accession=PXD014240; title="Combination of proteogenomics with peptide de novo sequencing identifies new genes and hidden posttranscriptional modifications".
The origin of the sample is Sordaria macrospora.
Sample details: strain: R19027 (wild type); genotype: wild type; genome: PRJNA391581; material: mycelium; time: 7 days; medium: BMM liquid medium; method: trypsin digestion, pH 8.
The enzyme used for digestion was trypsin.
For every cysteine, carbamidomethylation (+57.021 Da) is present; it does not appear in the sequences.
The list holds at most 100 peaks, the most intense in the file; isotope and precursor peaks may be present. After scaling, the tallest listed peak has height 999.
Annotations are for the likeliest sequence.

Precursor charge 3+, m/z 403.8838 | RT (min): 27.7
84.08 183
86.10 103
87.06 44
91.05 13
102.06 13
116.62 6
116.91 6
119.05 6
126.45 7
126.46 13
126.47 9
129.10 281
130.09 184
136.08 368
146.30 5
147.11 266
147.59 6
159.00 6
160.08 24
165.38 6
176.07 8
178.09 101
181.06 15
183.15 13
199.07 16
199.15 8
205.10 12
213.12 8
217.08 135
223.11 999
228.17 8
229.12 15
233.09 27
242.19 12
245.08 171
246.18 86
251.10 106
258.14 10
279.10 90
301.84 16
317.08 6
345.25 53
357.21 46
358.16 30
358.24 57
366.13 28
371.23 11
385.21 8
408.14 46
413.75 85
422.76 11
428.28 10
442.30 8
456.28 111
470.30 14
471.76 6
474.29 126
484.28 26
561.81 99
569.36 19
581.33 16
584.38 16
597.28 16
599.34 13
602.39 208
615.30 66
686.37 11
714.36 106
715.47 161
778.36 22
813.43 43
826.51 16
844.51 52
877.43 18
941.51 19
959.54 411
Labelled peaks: 147.11 (y(1) +K), 246.18 (y(2) +V), 345.25 (y(3) +V), 474.29 (y(4) +E), 602.39 (y(5) +K), 715.47 (y(6) +I), 358.24 (y(6)^2), 844.51 (y(7) +E), 422.76 (y(7)^2), 959.54 (y(8) +D), 561.81 (y(9)^2 +Y), 251.10 (b(2) +SY), 366.13 (b(3) +D), 129.10 (y(1)-18), 130.09 (y(1)-17), 228.17 (y(2)-18), 456.28 (y(4)-18), 584.38 (y(5)-18), 826.51 (y(7)-18), 413.75 (y(7)-18^2), 471.76 (y(8)-17^2), 233.09 (b(2)-18), 223.11 (a(2)), 199.15 (int(VV)), 217.08 (int(DE-28)), 229.12 (int(EV)), 242.19 (int(IK)), 245.08 (int(DE)), 258.14 (int(KE)), 279.10 (int(YD)), 357.21 (int(KEV)), 358.16 (int(DEI)), 408.14 (int(YDE)), 470.30 (int(IKEV)), 84.08 (imm K-17), 86.10 (imm L/I), 102.06 (imm E), 136.08 (imm Y)
Proposed peptides: {"SYDEIKEVVK": 0.99}
Modifications: none
Precursor mass error: +0.6 ppm
Explained intensity: 86%
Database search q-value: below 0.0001
From protein: Glyceraldehyde-3-phosphate dehydrogenase (GPD, Q8WZN0)
Taxon: Sordaria macrospora
Peptide ends: one end was not made by the enzyme
Residues the ladder does not order: none